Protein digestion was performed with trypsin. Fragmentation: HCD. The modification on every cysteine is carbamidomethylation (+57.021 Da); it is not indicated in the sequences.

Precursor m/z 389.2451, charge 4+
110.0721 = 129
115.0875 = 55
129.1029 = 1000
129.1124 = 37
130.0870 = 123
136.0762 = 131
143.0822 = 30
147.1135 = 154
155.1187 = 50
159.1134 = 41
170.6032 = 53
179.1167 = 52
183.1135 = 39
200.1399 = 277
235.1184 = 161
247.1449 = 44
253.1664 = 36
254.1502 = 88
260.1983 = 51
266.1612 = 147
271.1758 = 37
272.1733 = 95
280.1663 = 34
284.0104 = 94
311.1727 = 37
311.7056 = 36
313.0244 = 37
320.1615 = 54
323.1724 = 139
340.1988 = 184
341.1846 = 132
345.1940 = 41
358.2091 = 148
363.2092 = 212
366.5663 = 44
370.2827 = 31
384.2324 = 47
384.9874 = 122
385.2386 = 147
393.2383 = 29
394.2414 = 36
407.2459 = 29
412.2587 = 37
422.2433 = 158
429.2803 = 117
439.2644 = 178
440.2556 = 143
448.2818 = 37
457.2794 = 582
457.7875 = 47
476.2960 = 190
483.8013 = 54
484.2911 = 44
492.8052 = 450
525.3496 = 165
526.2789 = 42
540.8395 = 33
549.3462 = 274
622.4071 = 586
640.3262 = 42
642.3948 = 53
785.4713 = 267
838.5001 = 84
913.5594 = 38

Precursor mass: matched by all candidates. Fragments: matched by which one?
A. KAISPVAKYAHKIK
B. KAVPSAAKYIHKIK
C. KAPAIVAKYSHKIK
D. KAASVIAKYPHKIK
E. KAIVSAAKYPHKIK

The answer is KAASVIAKYPHKIK, option D.

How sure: firm
Peak annotations: 147.1135 (y1); 260.1983 (y2); 525.3496 (y4); 622.4071 (y5); 311.7056 (y5^2); 785.4713 (y6); 393.2383 (y6^2); 913.5594 (y7); 492.8052 (y8^2); 549.3462 (y9^2); 366.5663 (y9^3); 642.3948 (y11^2); 200.1399 (b2); 271.1758 (b3); 358.2091 (b4); 457.2794 (b5); 129.1029 (y1-H2O); 130.0870 (y1-NH3); 370.2827 (y3-H2O); 484.2911 (y8-NH3^2); 540.8395 (y9-NH3^2); 183.1135 (b2-NH3); 253.1664 (b3-H2O); 254.1502 (b3-NH3); 340.1988 (b4-H2O); 341.1846 (b4-NH3); 170.6032 (b4-H2O^2); 439.2644 (b5-H2O); 440.2556 (b5-NH3); 429.2803 (a5); 384.9874 (p-NH3^4); 115.0875 (internal AA-CO); 143.0822 (internal AA); 235.1184 (internal PH); 266.1612 (internal HK); 476.2960 (internal PHKI); 526.2789 (internal KYPH); 110.0721 (H immonium); 136.0762 (Y immonium); 385.2386 (p-NH3^4 M+1)